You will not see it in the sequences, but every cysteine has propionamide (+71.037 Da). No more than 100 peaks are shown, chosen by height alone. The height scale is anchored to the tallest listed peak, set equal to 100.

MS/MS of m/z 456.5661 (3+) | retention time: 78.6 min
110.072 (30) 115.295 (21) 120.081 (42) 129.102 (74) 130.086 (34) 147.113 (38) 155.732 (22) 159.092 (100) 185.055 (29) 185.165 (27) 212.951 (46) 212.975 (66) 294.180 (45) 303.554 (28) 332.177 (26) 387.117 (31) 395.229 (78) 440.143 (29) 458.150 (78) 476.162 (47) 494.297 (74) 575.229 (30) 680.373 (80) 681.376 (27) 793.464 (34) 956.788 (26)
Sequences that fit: {"DDSSAVIWVTFK": "high"}
Monoisotopic mass: 1366.6769 Da
Precursor mass error: -0.3 ppm
Explained intensity: 65%
Cleavages seen: 7 of 11
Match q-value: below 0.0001
Protein: Coactosin-like protein (COTL1, Q2HJ57)
Location: 19-30
Species: Bos taurus
Precursor neutral mass: 1366.676 Da
Marked peaks:
| m/z | ion |
|---|---|
| 147.113 | y1 |
| 294.180 | y2 |
| 395.229 | y3 |
| 494.297 | y4 |
| 680.373 | y5 |
| 793.464 | y6 |
| 476.162 | b5 |
| 575.229 | b6 |
| 129.102 | y1-H2O |
| 130.086 | y1-NH3 |
| 332.177 | y5-NH3 2+ |
| 387.117 | b4-H2O |
| 120.081 | F immonium |
| 159.092 | W immonium |
| 681.376 | y5 iso1 |

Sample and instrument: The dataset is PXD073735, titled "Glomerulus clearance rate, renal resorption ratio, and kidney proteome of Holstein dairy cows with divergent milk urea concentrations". Organism: Bos taurus. Sample conditions: strain: German Holstein; material: kidney cortex and medulla; medium: total mixed ration, 15% crude protein. Protease for the digest: trypsin. Spectra from Q Exactive HF.